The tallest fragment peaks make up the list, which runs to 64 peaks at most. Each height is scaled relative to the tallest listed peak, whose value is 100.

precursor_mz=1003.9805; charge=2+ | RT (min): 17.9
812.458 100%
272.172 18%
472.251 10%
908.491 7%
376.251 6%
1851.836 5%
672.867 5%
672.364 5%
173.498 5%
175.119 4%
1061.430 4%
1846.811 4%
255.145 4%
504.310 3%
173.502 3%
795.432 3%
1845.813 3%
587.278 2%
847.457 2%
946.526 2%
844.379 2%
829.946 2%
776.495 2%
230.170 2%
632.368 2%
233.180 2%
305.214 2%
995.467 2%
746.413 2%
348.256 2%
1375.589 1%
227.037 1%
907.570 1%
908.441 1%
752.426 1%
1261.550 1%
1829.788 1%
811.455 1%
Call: [TMTpro]-AQQNTVGC[Carbamidomethyl]GAEDAEPR (99%)
Modifications: a TMTpro tag on the N-terminus and carbamidomethylation on C8
Formula: C74[13C]7H132N24[15N]2O31S
Error: +0.8 ppm
Share of listed intensity explained: 31%
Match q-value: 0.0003
Species: Rattus norvegicus
Interpreted peaks: 272.172 y2 | 472.251 y4 | 376.251 b1 | 175.119 y1 | 1061.430 y10 | 255.145 y2-NH3 | 504.310 b2 | 587.278 y5 | 847.457 b5 | 946.526 b6 | 844.379 y8 | 632.368 b3 | 305.214 whole tag | 995.467 precursor-NH3^2+ | 746.413 b4 | 348.256 a1 | 1375.589 y13 | 1261.550 y12

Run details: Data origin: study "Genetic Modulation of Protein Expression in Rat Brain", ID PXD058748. Species of origin: Rattus norvegicus. Digested with trypsin. Measured on Orbitrap Fusion (HCD).